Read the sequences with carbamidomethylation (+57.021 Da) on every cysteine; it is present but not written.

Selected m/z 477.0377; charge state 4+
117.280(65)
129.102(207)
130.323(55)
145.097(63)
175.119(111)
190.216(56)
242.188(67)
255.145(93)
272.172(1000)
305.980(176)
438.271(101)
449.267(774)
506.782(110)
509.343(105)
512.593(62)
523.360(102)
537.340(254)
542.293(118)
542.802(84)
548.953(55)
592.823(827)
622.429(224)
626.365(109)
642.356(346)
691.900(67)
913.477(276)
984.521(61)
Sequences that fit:
1) LKLPAVVTADLRLNEPR: 0.99
Calculated mass: 1904.1207 Da
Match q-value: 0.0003
Protein match: Electron transfer flavoprotein subunit beta (ETFB, P38117)
Residues: 175-191
Protein's organism: Homo sapiens
Interpreted peaks: {"y1": 175.119, "b2": 242.188, "y2-NH3": 255.145, "y2": 272.172, "y7++": 449.267, "y8++": 506.782, "b5": 523.360, "y10++": 592.823, "b6": 622.429, "y11++": 642.356, "y12++": 691.900}

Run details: Sample organism: Homo sapiens. Sample details: run type: fraction series; material: kidney cortex biopsy, pooled; fraction: gel slice 18. Digestion enzyme: trypsin. Measurements were performed with Q Exactive HF as the instrument.